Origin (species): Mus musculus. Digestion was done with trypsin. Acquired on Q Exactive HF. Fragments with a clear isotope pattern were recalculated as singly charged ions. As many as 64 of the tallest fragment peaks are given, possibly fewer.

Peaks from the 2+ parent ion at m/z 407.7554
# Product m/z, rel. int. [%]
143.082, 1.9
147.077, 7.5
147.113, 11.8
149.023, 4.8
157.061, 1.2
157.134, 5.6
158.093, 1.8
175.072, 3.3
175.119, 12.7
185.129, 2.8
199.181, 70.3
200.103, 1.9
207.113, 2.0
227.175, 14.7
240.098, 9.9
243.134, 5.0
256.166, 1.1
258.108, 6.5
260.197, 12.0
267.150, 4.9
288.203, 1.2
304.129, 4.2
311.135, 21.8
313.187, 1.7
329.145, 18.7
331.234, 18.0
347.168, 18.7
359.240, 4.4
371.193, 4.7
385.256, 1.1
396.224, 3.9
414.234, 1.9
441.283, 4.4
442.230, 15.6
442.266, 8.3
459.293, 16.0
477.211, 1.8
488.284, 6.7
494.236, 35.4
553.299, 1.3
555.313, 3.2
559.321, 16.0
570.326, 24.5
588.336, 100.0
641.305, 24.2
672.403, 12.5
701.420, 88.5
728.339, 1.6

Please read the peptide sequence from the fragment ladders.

The precursor ion at m/z 407.7554 carries charge 2+, so its neutral mass is 813.496 Da.

Beginning at water plus a proton (19.018), read the y ions from the C-terminus:
y1 147.113: +128.095 = K
y2 260.197: +113.084 = L/I
y3 331.234: +71.037 = A
y4 459.293: +128.059 = Q
y5 588.336: +129.043 = E
y6 701.420: +113.084 = L/I
From the end of the y ladder to the whole peptide (MH+): 113.08 = L/I

From a start of one proton (1.007), the b ions read from the N-terminal end:
b2 227.175: +226.168 = a gap consistent with L/I + L/I
b 555.313: +328.138 = an open gap
From the last b ion to the whole peptide (MH+ - H2O): 241.18 = a gap that fits K + L/I (order open)

For the matched peptide, LLEQALK, the calculated mass is 813.496 Da. The masses do not tell L from I, so that choice is not read from the ladders.

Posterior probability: 99%
Peak assignments:
588.336: y5
701.420: y6
199.181: a2
570.326: y5-H2O
311.135: int EQA-H2O
329.145: int EQA
331.234: y3
459.293: y4
442.230: int LEQA
227.175: b2
260.197: y2
147.113: y1
240.098: int EQ-H2O
442.266: y4-NH3
258.108: int EQ
157.134: int AL-CO
243.134: int LE
371.193: int LEQ
441.283: y4-H2O
555.313: b5
185.129: int AL
200.103: int QA
313.187: int QAL